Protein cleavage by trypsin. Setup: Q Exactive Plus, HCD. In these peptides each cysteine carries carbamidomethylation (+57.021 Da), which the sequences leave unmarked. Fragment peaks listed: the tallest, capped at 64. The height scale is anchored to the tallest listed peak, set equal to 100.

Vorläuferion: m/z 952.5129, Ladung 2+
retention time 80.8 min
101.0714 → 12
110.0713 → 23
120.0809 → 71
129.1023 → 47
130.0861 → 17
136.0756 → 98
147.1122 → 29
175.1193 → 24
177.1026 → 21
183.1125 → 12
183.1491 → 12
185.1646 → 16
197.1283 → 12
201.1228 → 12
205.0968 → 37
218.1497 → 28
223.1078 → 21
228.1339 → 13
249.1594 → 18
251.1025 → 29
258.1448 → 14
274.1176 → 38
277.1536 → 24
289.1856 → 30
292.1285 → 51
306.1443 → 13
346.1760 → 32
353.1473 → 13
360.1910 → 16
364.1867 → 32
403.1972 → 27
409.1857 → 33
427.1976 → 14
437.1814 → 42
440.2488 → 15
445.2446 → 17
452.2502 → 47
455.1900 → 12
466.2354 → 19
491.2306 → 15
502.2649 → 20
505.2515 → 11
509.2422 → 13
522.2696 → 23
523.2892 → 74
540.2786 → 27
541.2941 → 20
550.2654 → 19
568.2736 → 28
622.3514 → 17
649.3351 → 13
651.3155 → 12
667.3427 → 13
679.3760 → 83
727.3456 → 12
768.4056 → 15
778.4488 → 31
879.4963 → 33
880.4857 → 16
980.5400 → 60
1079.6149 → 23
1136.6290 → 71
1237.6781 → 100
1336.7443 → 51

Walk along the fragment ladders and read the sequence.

The neutral mass of the precursor (m/z 952.5129, 2+) is 1903.011 Da.

The y-ion series, read from the C-terminus, with a start of 19.018 (water plus a proton):
y1 147.1122: +128.0944 = K
y2 218.1497: +71.0375 = A
y3 289.1856: +71.0359 = A
y4 452.2502: +163.0646 = Y
y5 523.2892: +71.0390 = A
y6 622.3514: +99.0622 = V
y7 679.3760: +57.0246 = G
y8 778.4488: +99.0728 = V
y9 879.4963: +101.0475 = T
y10 980.5400: +101.0437 = T
y11 1079.6149: +99.0749 = V
y12 1136.6290: +57.0141 = G
y13 1237.6781: +101.0491 = T
y14 1336.7443: +99.0662 = V
The gap from the last y ion to the whole peptide (MH+) is 567.27, which corresponds to an open gap

b ladder as read from the N-terminus, with a proton (1.007) as the base:
b2 205.0968: +204.0895 = a gap consistent with F + G
b3 292.1285: +87.0317 = S
b4 455.1900: +163.0615 = Y
b5 568.2736: +113.0836 = L/I
b6 667.3427: +99.0691 = V

These steps get as far as <204.0895>SYLVTGVTTVGVAYAAK, leaving the gaps open. Any L could be I.

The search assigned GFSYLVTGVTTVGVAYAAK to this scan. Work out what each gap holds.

Gap 204.0895 -> GF (204.090)
The whole peptide comes to 1903.009 Da, against 1903.011 measured.

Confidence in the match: 99%
Peaks accounted for: 120.0809 Imm-F; 129.1023 y(1)-H2O; 130.0861 y(1)-NH3; 136.0756 Imm-Y; 147.1122 y(1); 177.1026 a(2); 201.1228 y(2)-NH3; 205.0968 b(2); 218.1497 y(2); 223.1078 int. SY-CO; 228.1339 int. GVA; 249.1594 int. YL-CO; 251.1025 int. SY; 258.1448 int. VTG; 274.1176 b(3)-H2O; 277.1536 int. YL; 289.1856 y(3); 292.1285 b(3); 306.1443 int. AYA; 346.1760 int. SYL-H2O; 364.1867 int. SYL; 427.1976 a(4); 437.1814 b(4)-H2O; 440.2488 y(9)++; 452.2502 y(4); 455.1900 b(4); 523.2892 y(5); 540.2786 a(5); 550.2654 b(5)-H2O; 568.2736 b(5); 622.3514 y(6); 649.3351 b(6)-H2O; 667.3427 b(6); 679.3760 y(7); 778.4488 y(8); 879.4963 y(9); 980.5400 y(10); 1079.6149 y(11); 1136.6290 y(12); 1237.6781 y(13); 1336.7443 y(14)